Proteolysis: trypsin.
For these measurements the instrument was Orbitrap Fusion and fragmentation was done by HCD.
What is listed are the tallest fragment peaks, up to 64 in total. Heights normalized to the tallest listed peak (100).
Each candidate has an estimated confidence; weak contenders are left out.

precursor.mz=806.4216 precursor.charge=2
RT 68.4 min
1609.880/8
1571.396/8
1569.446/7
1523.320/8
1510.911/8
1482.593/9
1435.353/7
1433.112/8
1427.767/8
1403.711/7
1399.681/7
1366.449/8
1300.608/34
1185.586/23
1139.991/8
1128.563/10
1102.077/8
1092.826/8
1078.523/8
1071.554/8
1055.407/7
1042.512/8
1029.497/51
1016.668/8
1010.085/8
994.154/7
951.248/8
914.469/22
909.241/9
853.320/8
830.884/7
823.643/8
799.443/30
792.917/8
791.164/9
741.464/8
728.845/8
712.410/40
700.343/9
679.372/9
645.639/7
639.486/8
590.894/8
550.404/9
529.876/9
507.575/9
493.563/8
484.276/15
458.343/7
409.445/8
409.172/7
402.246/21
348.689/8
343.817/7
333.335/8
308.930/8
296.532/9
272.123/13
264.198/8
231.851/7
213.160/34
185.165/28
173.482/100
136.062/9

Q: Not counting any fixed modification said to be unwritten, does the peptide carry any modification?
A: Modifications to report: none.

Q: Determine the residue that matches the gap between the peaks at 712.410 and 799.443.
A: A difference of 87.033 is observed; it matches serine (S), residue mass 87.032.

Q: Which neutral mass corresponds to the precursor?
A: M = (m/z − 1.00728) × 2 = 1610.829 Da.

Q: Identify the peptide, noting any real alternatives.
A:
  LVVDGVDDSPNVQVR	99%

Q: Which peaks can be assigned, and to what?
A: 185.165 -> a2, 213.160 -> b2, 272.123 -> internal-VDG, 402.246 -> y3, 484.276 -> b5, 700.343 -> y13^2, 712.410 -> y6, 799.443 -> y7, 914.469 -> y8, 1029.497 -> y9, 1128.563 -> y10, 1185.586 -> y11, 1300.608 -> y12, 1399.681 -> y13

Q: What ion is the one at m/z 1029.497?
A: m/z 1029.497 is due to y9, that is, the last 9 residues (DDSPNVQVR), charge 1+.

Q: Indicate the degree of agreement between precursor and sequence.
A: By calculation the m/z is 806.4205, which means an error of +1.4 ppm.

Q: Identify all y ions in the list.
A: y3, y6, y7, y8, y9, y10, y11, y12 and y13.